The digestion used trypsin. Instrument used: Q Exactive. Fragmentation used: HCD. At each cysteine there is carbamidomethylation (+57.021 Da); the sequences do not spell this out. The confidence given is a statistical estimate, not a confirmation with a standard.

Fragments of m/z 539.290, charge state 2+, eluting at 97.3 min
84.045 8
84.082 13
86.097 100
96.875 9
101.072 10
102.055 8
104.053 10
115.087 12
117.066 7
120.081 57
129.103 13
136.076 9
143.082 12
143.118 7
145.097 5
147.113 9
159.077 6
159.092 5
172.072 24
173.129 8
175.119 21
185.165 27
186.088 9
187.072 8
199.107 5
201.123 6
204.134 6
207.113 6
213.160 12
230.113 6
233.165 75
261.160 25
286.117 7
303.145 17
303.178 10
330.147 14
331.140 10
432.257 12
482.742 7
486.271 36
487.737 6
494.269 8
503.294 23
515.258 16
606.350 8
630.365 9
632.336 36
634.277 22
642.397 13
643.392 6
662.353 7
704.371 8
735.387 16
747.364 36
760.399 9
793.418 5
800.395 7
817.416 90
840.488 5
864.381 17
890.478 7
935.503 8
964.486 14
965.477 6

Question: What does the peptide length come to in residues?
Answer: Its length is 10 residues.

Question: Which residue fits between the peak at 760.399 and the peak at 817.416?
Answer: Here the gap is 57.017, a match for glycine (G) with its residue mass of 57.021.

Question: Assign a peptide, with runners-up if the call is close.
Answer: LFGQEASAVR
Match confidence: firm, 99%

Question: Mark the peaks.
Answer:
immonium E-H2O 84.045
immonium L/I 86.097
immonium Q 101.072
immonium E 102.055
immonium F 120.081
internal-AS 159.077
y1 175.119
internal-GQ 186.088
internal-ASA 230.113
a2 233.165
b2 261.160
y4 432.257
y9++ 482.742
y5-NH3 486.271
y5 503.294
y6 632.336
y7 760.399
y8-NH3 800.395
y8 817.416
y9 964.486

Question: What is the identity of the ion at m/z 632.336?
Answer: Assignment for m/z 632.336: y6, i.e. the last 6 residues (EASAVR), charge 1+.

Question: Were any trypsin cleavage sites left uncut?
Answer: It has none.